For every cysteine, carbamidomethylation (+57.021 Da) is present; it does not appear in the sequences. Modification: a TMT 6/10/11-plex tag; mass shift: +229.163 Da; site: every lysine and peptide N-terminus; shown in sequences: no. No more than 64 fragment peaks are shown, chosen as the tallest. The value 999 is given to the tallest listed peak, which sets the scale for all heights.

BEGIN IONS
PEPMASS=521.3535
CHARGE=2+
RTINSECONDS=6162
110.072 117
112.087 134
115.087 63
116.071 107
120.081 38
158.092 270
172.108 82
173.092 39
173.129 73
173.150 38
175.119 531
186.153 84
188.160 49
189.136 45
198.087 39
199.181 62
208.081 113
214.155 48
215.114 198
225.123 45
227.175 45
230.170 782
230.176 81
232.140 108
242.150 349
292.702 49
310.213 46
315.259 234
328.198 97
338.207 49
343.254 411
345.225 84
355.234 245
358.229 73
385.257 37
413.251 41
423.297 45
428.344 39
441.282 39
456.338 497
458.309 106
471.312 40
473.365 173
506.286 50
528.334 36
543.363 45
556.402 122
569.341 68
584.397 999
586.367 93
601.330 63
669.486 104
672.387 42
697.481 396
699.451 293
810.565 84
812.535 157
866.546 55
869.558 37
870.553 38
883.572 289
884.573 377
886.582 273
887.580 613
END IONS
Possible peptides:
1) LLQLLGR [favoured, 70%]
2) LIQLLGR [outside chance, 30%]
Leucine and isoleucine cannot be told apart here.
Observed mass: 1040.692 Da
Peak assignments (first sequence): 584.397 -> b3, 230.170 -> cleaved tag, 175.119 -> y1, 456.338 -> b2, 343.254 -> b1, 697.481 -> b4, 242.150 -> internal LQ, 699.451 -> y6, 158.092 -> y1-NH3, 355.234 -> internal LQL, 315.259 -> a1, 215.114 -> y2-NH3, 112.087 -> Imm-R-NH3, 556.402 -> a3, 232.140 -> y2, 458.309 -> y4, 669.486 -> a4, 328.198 -> y3-NH3, 586.367 -> y5, 345.225 -> y3, 810.565 -> b5, 569.341 -> y5-NH3, 199.181 -> internal LL-CO, 214.155 -> internal LQ-CO, 227.175 -> internal LL, 441.282 -> y4-NH3, 428.344 -> a2
Likely also present: AGLGSGLSLSGLVHPELSR (4+, m/z 520.55): 358.229 -> b2, 471.312 -> b3, 528.334 -> b4, 601.330 -> y5, 672.387 -> b6

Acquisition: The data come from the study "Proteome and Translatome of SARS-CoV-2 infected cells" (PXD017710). The biological material was derived from Homo sapiens. The sample: run type: fraction series; material: cells; fraction: 8. The enzyme used for digestion was trypsin. Note that the data were acquired on Q Exactive HF with HCD fragmentation.